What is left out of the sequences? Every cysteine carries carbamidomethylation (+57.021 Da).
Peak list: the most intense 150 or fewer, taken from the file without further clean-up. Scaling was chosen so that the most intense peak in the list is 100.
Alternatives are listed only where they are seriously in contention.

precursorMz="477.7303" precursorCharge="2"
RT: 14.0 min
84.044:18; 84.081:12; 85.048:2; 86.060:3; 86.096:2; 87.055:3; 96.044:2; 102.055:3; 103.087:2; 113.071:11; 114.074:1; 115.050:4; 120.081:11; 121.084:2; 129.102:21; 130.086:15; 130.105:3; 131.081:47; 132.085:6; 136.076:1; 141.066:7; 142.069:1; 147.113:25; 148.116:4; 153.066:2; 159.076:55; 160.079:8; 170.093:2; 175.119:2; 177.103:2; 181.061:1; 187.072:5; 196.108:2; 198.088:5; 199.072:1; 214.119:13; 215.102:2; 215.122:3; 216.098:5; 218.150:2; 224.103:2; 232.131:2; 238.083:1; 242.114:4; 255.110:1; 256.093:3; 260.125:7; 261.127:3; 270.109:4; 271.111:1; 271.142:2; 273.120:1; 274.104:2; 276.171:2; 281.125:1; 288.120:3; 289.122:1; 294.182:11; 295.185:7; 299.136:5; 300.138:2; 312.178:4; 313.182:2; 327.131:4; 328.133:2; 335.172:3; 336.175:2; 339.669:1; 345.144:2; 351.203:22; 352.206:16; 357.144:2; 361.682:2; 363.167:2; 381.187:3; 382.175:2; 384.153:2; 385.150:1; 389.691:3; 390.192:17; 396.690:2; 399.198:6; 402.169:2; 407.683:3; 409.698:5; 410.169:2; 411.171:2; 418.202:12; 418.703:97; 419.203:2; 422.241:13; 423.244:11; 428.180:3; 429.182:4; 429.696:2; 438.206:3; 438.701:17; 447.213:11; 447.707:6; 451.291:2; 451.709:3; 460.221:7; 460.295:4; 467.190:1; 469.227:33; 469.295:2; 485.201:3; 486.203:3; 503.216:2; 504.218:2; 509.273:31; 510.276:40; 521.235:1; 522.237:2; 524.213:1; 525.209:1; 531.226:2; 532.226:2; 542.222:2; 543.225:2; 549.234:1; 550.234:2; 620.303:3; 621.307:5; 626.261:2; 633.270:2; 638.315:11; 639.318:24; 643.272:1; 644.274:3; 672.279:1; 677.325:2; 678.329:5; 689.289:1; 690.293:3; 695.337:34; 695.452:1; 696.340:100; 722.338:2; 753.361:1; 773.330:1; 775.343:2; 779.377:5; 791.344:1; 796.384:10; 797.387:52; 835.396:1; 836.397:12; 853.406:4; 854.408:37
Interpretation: TGTGESAGFK
Estimated confidence: 99%
PTMs: none | Precursor mass error: +0.7 ppm | Share of listed intensity explained: 39% | Cleavages seen: 9 of 9 | Protein: PsbP domain-containing protein 3 (KIW84_050260, A0A9D4WJ57) | Organism: Pisum sativum | Precursor neutral mass: 953.446 Da
Peak labels: b2 at 159.08, a2 at 131.08, y7 at 695.34, y5 at 509.27, y1 at 147.11, y3 at 351.20, y1-H2O at 129.10, E-H2O immonium at 84.04, y1-NH3 at 130.09, y4 at 422.24, K-NH3 immonium at 84.08, y9-H2O²⁺ at 418.20, y2 at 294.18, F immonium at 120.08, y6 at 638.32, y8 at 796.38, b2+i at 160.08, b2-H2O at 141.07, b3 at 260.13, a2+i at 132.09, int(GTG-H2O) at 198.09, b4-H2O at 299.14, int(GTG) at 216.10, y9 at 853.41, int(TGE-H2O) at 270.11, y1+i at 148.12, b3-H2O at 242.11, E immonium at 102.06, y8-H2O²⁺ at 389.69, y6-H2O at 620.30, int(TGE) at 288.12, y1-H2O+i at 130.11, int(GES-H2O) at 256.09, b3+i at 261.13, b5-H2O at 428.18, y2-H2O at 276.17, F immonium+i at 121.08, b4-H2O+i at 300.14, int(GTGE) at 345.14, int(SAGF) at 363.17, int(GES) at 274.10, E-H2O immonium+i at 85.05, y7-H2O at 677.33, a3 at 232.13, y9-H2O at 835.40, b8-H2O at 643.27, b2-H2O+i at 142.07, int(TGE-H2O)+i at 271.11

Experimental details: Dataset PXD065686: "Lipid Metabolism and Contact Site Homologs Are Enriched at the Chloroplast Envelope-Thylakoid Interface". Derived from Lathyrus oleraceus. Recorded for this sample: material: chloroplast membrane fraction; extract: sucrose gradient membrane fraction, in-gel tryptic digest. The proteins had been digested by trypsin. Instrument of acquisition: Orbitrap Eclipse.